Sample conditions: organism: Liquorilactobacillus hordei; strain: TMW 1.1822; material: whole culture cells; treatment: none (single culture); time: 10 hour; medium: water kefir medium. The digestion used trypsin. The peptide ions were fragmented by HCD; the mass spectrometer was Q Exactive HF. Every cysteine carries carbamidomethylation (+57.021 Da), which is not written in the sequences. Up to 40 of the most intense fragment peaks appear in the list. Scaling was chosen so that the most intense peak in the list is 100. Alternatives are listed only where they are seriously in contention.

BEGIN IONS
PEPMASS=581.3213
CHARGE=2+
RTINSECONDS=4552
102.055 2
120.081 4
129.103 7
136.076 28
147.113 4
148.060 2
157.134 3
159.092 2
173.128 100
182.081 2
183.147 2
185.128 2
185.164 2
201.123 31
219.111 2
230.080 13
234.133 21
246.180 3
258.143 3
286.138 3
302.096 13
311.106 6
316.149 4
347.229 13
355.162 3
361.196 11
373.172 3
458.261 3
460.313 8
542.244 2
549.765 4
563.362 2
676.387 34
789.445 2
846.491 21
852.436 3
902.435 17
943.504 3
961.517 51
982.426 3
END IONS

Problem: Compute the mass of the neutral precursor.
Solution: From (m/z − 1.00728) × 2 we get 1160.628 Da.

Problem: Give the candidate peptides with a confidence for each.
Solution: SLDGITDITVK (99%)

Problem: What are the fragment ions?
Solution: 129.103 [y1-H2O] | 147.113 [y1] | 173.128 [a2] | 201.123 [b2] | 246.180 [y2] | 286.138 [internal LDG] | 316.149 [b3] | 347.229 [y3] | 355.162 [b4-H2O] | 373.172 [b4] | 460.313 [y4] | 676.387 [y6] | 846.491 [y8] | 943.504 [y9-H2O] | 961.517 [y9]